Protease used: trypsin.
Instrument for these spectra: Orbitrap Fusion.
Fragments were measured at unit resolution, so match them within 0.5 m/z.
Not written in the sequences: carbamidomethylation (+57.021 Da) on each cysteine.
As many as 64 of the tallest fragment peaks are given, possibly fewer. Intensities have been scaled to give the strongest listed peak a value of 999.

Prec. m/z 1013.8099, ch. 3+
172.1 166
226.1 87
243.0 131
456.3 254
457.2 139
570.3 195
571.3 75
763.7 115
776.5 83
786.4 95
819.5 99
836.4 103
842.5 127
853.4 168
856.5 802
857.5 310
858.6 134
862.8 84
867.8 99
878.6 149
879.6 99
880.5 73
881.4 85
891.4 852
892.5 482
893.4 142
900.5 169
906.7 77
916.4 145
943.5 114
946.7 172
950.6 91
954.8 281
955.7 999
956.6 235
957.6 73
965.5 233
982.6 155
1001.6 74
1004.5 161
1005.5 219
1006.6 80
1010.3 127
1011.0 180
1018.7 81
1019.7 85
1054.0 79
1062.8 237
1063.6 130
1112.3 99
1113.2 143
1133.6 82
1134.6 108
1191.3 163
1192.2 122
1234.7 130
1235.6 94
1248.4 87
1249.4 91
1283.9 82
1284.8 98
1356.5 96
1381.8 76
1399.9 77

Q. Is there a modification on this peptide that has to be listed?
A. No.

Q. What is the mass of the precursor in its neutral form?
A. It comes to 3038.408 Da, via (m/z − 1.00728) × 3.

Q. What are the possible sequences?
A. NGASGSANGTVSQPSAQGSFTELPSHNPSPR 0.99

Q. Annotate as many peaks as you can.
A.
y(8) 891.4
y(25)^3 856.5
y(8) iso1 892.5
y(18)^2 954.8
y(4) 456.3
y(20)^2 1062.8
y(5) 570.3
b(2) 172.1
y(23)^2 1191.3
y(9) 1004.5
b(11) 916.4
b(3) 243.0
y(11) 1234.7
y(21)^2 1112.3
b(18)^2 786.4
y(24)^2 1248.4
b(3)-NH3 226.1
y(16)^2 862.8
y(7)-H2O 776.5
y(10) 1133.6
b(22)^2 1018.7
y(17)^2 906.7
y(12) 1381.8
y(5) iso1 571.3

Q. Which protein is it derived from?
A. La-related protein 1C (LARP1C, Q94K80), residues 208 to 238 (not unique: other genes encoding it, 1).

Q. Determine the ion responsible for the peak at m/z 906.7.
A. The signal at m/z 906.7 corresponds to y(17)^2, namely the last 17 residues (SAQGSFTELPSHNPSPR), charge 2+.